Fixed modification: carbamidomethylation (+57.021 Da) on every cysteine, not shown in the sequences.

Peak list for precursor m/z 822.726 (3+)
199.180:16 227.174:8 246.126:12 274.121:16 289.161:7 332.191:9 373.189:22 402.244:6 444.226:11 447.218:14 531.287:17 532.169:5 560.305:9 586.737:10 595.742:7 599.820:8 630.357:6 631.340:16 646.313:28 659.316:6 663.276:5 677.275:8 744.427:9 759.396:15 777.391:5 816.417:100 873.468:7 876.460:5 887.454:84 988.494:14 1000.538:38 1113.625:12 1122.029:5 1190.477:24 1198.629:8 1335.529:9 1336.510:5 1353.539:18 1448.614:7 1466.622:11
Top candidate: CLVAGGTGPM[Oxidation]DDYLIAGLDEINR
Probability correct: 95%
Alternative assignments: CLVAGGTGP[Oxidation]MDDYLIAGLDEINR (5%)
The fragments leave the site open.
Monoisotopic mass: 2465.1567 Da
Cleavages seen: 14 of 22
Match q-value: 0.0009
Ions assigned (top candidate): y2 289.161, y3 402.244, y4 531.287, y5 646.313, y6 759.396, y7 816.417, y8 887.454, y9 1000.538, y10 1113.625, b2 274.121, b3 373.189, b4 444.226, b7 659.316, b12 1190.477, b13 1353.539, b14 1466.622, b13-H2O 1335.529, b14-H2O 1448.614, a2 246.126, int(LI-CO) 199.180, int(LI) 227.174

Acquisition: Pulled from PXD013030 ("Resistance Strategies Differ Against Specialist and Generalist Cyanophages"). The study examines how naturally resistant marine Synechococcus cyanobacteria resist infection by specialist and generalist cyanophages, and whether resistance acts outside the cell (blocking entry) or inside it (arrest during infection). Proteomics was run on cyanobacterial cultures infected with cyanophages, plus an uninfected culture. Sample details: organism: Synechococcus; treatment: cyanophage infection. Enzyme: trypsin. How were the spectra acquired? On Q Exactive, using HCD.